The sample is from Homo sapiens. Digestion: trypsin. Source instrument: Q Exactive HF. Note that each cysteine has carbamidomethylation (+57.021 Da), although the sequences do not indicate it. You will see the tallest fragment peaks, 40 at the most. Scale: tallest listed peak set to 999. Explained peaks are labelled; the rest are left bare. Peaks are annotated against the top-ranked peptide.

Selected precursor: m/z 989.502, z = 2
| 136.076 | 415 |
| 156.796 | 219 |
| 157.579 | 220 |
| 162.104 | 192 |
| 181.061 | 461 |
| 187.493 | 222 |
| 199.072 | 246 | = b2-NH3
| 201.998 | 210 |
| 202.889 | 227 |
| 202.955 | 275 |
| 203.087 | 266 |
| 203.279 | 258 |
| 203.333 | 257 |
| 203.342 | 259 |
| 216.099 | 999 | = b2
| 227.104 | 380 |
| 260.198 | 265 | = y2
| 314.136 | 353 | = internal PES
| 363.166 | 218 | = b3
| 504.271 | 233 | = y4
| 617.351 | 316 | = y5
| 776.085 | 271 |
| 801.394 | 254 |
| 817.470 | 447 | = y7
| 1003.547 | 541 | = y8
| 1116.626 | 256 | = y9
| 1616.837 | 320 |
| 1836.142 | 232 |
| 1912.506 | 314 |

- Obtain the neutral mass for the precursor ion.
  Evaluating 2 × (m/z − 1.00728) gives 1976.989 Da.

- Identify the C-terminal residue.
  That is lysine (K).

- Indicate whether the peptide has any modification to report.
  No reportable modification.

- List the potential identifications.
  1. SQFPESWLWTVIEDLK, 99%

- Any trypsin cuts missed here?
  No site was missed.

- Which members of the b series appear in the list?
  b2 and b3.